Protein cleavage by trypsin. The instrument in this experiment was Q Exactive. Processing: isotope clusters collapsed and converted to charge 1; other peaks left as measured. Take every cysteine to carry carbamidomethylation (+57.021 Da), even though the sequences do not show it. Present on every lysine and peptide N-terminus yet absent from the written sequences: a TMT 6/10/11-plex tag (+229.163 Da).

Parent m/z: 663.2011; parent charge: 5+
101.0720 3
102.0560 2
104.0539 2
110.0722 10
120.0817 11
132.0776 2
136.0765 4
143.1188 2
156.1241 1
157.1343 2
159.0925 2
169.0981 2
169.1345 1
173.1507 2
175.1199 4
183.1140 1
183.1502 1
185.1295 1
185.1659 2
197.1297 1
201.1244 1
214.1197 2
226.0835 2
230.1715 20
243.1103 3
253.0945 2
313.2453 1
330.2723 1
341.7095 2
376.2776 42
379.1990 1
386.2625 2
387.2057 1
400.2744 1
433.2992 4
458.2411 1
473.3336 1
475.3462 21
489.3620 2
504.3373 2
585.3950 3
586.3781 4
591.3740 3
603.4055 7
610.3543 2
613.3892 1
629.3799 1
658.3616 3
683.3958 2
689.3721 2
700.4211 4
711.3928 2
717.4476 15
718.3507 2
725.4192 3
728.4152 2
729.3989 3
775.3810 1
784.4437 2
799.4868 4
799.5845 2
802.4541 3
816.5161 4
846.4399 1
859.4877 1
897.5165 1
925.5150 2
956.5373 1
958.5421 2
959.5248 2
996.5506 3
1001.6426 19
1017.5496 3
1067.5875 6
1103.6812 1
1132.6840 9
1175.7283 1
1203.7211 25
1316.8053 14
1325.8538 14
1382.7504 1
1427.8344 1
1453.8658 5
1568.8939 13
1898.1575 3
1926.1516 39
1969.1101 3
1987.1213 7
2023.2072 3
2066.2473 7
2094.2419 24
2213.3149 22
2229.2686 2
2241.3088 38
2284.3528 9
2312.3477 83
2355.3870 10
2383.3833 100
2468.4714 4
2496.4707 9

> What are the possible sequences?
KVLSDMAIHDKPAFAAIVNQVK - high

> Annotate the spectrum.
[(101.07, "imm. Q"), (104.05, "imm. M"), (110.07, "imm. H"), (120.08, "imm. F"), (157.13, "int(AI-CO)"), (169.10, "int(PA)"), (183.11, "int(LS-H2O)"), (185.13, "int(AI)"), (201.12, "int(LS)"), (214.12, "int(VN)"), (230.17, "tag ion"), (243.11, "int(NQ)"), (253.09, "int(HD)"), (376.28, "y1"), (387.21, "int(PAFA)"), (458.24, "int(PAFAA)"), (475.35, "y2"), (585.40, "y3-H2O"), (586.38, "y3-NH3"), (603.41, "y3"), (610.35, "int(HDK)"), (700.42, "y4-NH3"), (717.45, "y4"), (799.49, "y5-NH3"), (799.58, "b3"), (816.52, "y5"), (1001.64, "b5"), (1132.68, "b6"), (1175.73, "a7"), (1203.72, "b7"), (1316.81, "b8"), (1453.87, "b9"), (1568.89, "b10"), (1898.16, "a11"), (1926.15, "b11"), (2023.21, "b12"), (2066.25, "a13"), (2094.24, "b13"), (2213.31, "a14"), (2241.31, "b14"), (2284.35, "a15"), (2312.35, "b15"), (2355.39, "a16"), (2383.38, "b16"), (2468.47, "a17"), (2496.47, "b17")]

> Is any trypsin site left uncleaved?
Count: 1. Location: after K1.

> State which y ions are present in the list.
y1, y2, y3, y4 and y5.

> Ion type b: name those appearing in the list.
b3, b5, b6, b7, b8, b9, b10, b11, b12, b13, b14, b15, b16 and b17.